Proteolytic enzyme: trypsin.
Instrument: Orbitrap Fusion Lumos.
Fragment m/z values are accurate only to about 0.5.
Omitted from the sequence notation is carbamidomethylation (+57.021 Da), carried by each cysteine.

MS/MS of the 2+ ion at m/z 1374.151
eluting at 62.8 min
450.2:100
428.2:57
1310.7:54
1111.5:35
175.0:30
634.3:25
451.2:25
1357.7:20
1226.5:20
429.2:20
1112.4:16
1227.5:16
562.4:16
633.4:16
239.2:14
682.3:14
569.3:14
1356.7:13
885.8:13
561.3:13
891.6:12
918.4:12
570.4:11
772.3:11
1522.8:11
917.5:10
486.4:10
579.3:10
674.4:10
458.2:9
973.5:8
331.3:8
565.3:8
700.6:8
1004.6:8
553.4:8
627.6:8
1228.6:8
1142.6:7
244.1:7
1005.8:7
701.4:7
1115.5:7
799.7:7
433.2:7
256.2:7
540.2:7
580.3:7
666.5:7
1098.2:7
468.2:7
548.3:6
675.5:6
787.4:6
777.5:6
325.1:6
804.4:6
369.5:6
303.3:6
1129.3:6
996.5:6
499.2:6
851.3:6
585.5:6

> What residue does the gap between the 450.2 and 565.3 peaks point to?
A difference of 115.1 is observed; it matches aspartate (D), residue mass 115.0.

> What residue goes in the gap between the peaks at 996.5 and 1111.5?
Between the peaks lies a gap of 115.0, matching aspartate (D), for which the residue mass is 115.0.

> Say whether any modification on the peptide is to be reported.
Negative.

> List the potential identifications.
VRGDYGGYQDDSGVHHLNVLDFQR
ID confidence: 0.99

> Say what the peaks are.
450.2: y(3) | 428.2: b(4) | 1111.5: b(10) | 175.0: y(1) | 451.2: y(3) isotope | 1226.5: b(11) | 429.2: b(4) isotope | 1112.4: b(10) isotope | 1227.5: b(11) isotope | 239.2: b(2)-NH3 | 891.6: y(7) | 565.3: y(4) | 1004.6: y(8) | 433.2: y(3)-NH3 | 256.2: b(2) | 548.3: y(4)-NH3 | 777.5: y(6) | 303.3: y(2) | 996.5: b(9) | 851.3: b(8)-NH3

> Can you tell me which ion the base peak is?
At m/z 450.2 the ion is y(3), which denotes the last 3 residues (FQR), charge 1+.